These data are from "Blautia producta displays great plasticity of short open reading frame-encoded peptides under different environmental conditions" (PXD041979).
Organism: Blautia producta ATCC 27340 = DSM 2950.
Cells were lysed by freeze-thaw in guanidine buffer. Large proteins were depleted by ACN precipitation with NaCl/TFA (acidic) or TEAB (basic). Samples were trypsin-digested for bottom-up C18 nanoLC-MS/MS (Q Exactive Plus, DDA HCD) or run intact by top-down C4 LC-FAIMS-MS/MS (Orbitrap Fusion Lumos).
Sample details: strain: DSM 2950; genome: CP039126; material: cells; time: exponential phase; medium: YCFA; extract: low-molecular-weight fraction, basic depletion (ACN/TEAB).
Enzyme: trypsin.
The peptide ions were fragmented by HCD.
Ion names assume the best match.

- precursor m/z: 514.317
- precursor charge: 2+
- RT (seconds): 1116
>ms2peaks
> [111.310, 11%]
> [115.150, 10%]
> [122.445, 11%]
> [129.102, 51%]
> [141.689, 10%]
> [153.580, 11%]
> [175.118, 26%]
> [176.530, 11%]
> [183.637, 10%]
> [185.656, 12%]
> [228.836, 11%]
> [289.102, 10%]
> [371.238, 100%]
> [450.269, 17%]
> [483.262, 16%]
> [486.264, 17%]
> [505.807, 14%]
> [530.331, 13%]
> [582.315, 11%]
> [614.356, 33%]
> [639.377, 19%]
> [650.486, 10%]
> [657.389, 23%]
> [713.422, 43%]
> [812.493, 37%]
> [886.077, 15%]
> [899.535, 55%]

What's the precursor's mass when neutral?
(m/z − 1.00728) × 2 = 1026.619 Da.

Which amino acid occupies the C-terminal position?
R, that is, arginine.

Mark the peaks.
175.118 (y1), 371.238 (y3), 450.269 (y8++), 486.264 (y4), 614.356 (y5), 639.377 (b6-H2O), 657.389 (b6), 713.422 (y6), 812.493 (y7)

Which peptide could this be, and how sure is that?
KSVVKDPVR (near certain, 99%)